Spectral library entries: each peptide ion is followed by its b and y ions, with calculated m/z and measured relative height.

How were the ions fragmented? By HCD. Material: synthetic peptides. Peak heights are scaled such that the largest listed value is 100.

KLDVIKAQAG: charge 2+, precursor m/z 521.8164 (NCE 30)
1. 147.076 : 24% "y2"
2. 242.186 : 50% "b2"
3. 275.135 : 13% "y3"
4. 346.172 : 11% "y4"
5. 357.213 : 34% "b3"
6. 384.753 : 8% "b7++"
7. 448.782 : 21% "b8++"
8. 456.282 : 29% "b4"
9. 474.267 : 50% "y5"
10. 484.300 : 21% "b9++"
11. 569.366 : 58% "b5"
12. 587.351 : 47% "y6"
13. 686.420 : 32% "y7"
14. 697.461 : 11% "b6"
15. 768.498 : 21% "b7"
16. 801.446 : 100% "y8"
17. 896.556 : 5% "b8"
18. 914.531 : 50% "y9"

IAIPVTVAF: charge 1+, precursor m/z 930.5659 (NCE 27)
1. 185.128 : 5% "b2"
2. 237.123 : 6% "y2"
3. 298.213 : 7% "b3"
4. 395.265 : 5% "b4"
5. 437.239 : 7% "y4"
6. 494.334 : 9% "b5"
7. 595.381 : 13% "b6"
8. 633.361 : 100% "y6"
9. 694.450 : 16% "b7"
10. 746.445 : 10% "y7"
11. 765.487 : 8% "b8"

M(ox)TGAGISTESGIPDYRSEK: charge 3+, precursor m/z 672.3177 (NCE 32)
1. 147.113 : 4% "y1"
2. 249.090 : 17% "b2"
3. 306.112 : 5% "b3"
4. 341.680 : 4% "y5++"
5. 363.187 : 2% "y3"
6. 377.149 : 3% "b4"
7. 434.170 : 3% "b5"
8. 447.719 : 38% "y7++"
9. 547.254 : 5% "b6"
10. 576.288 : 2% "y10++"
11. 634.286 : 2% "b7"
12. 640.810 : 3% "y11++"
13. 682.352 : 44% "y5"
14. 691.333 : 4% "y12++"
15. 734.849 : 11% "y13++"
16. 791.391 : 2% "y14++"
17. 797.379 : 7% "y6"
18. 819.902 : 6% "y15++"
19. 855.421 : 3% "y16++"
20. 864.377 : 1% "b9"
21. 883.931 : 8% "y17++"
22. 894.432 : 100% "y7"
23. 934.455 : 3% "y18++"
24. 1007.516 : 3% "y8"
25. 1008.430 : 3% "b11"
26. 1064.537 : 9% "y9"
27. 1151.569 : 12% "y10"
28. 1280.612 : 5% "y11"
29. 1381.659 : 4% "y12"
30. 1468.691 : 6% "y13"

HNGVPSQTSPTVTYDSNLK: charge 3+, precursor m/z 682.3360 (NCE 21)
1. 408.199 : 25% "b4"
2. 411.199 : 25% "b8++"
3. 569.293 : 100% "y10++"
4. 576.299 : 6% "y5"
5. 612.809 : 19% "y11++"
6. 653.823 : 6% "b13++"
7. 663.333 : 6% "y12++"
8. 720.342 : 19% "b7"
9. 739.362 : 25% "y6"
10. 821.390 : 19% "b8"
11. 840.410 : 44% "y7"
12. 908.422 : 56% "b9"
13. 939.478 : 12% "y8"
14. 1040.526 : 6% "y9"
15. 1137.579 : 81% "y10"
16. 1224.611 : 12% "y11"